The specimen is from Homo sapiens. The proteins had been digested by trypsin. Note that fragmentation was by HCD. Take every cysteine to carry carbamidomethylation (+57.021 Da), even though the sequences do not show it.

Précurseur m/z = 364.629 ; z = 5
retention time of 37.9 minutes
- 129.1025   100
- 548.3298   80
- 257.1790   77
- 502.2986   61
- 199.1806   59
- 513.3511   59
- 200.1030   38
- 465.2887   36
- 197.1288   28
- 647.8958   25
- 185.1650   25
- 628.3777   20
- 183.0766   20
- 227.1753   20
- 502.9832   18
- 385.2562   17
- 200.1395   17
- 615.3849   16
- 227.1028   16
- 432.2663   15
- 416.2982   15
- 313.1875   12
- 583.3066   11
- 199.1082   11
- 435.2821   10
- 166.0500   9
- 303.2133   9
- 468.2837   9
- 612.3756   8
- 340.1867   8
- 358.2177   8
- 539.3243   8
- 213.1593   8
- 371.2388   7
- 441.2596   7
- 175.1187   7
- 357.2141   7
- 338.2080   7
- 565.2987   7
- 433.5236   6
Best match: AQILVAKPELKDPIRK [almost certain]
PTMs: none; Calculated mass: 1818.1091 Da; Intensity explained: 80%; Protein match: Chromobox protein homolog 2 (CBX2, Q14781); Position in protein: 147-162; Species: Homo sapiens; Precursor neutral mass: 1818.109 Da; Stretches of unproven order: A1-Q2, P8-E9, L10-K11, R15-K16
Peak annotations: 129.1025 -> y1-18, 183.0766 -> b2-17, 185.1650 -> LV-28 internal, 199.1082 -> PE-28 internal, 199.1806 -> IL-28 internal, 200.1030 -> b2, 200.1395 -> y3-17^2+, 213.1593 -> LV internal, 227.1028 -> PE internal, 227.1753 -> IL internal, 257.1790 -> y4^2+, 303.2133 -> y2, 313.1875 -> b3, 340.1867 -> PEL internal, 357.2141 -> LKD internal, 416.2982 -> y3, 432.2663 -> y11^3+, 435.2821 -> y7^2+, 465.2887 -> y12^3+, 468.2837 -> KPEL internal, 502.9832 -> y13^3+, 513.3511 -> y4, 539.3243 -> y9-18^2+, 548.3298 -> y9^2+, 583.3066 -> PELKD internal, 612.3756 -> y10^2+, 628.3777 -> y5, 647.8958 -> y11^2+